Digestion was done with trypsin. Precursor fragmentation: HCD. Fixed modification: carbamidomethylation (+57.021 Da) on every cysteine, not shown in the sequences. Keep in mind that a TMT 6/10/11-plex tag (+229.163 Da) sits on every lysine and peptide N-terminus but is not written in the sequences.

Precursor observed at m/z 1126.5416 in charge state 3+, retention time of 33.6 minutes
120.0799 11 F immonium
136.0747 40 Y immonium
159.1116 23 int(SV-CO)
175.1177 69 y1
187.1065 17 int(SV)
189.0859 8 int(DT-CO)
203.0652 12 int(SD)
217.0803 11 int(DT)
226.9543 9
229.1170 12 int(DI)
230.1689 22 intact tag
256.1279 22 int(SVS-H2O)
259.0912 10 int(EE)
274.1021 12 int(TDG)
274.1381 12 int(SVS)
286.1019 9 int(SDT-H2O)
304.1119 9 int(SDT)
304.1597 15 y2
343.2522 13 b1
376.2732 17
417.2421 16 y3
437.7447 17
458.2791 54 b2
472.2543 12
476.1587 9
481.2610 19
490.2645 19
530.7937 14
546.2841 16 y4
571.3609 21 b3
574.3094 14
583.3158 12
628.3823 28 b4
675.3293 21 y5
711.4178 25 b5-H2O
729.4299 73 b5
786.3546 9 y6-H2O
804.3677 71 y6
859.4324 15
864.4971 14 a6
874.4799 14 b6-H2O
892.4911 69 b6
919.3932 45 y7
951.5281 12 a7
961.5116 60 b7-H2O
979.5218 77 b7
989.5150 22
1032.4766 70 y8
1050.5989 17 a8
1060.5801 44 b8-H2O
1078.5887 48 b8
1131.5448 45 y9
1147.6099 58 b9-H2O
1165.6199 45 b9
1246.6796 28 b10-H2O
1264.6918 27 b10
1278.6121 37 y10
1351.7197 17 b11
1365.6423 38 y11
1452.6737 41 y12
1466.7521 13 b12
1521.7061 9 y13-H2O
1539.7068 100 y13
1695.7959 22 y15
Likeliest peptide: IDIGTYSVSVSDTDGVSSSFVLDEEELER, probability 0.99
PTMs: only the fixed ones; Precursor mass error: -6.5 ppm; Backbone bonds with an ion: 26 of 28; Neutral mass: 3376.603 Da; Residues whose order the peaks leave open: T13-D14, G15-V16